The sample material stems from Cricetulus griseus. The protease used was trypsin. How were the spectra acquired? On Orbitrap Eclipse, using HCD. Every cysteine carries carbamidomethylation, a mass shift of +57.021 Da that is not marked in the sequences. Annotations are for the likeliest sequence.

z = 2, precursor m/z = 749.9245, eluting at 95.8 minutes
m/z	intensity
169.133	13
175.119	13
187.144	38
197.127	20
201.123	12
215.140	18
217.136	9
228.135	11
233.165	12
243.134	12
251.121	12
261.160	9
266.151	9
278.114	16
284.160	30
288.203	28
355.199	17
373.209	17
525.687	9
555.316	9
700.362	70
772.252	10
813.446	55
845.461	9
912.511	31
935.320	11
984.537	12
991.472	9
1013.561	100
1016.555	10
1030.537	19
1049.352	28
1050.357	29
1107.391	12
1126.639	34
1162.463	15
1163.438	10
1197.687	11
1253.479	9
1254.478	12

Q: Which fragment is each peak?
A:
* 175.119 = y1
* 700.362 = y6
* 813.446 = y7
* 912.511 = y8
* 1013.561 = y9
* 1126.639 = y10
* 1197.687 = y11
* 201.123 = b2
* 373.209 = b4
* 555.316 = y10-NH3++
* 284.160 = b3-H2O
* 355.199 = b4-H2O
* 187.144 = int(IT-CO)
* 197.127 = int(IT-H2O)
* 215.140 = int(IT)
* 243.134 = int(LE)

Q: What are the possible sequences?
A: LSTAITVLPLEEGR
P(correct): 0.99

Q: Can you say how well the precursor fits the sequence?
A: The error is -3.9 ppm relative to the theoretical m/z of 749.9274.

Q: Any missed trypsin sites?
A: None present.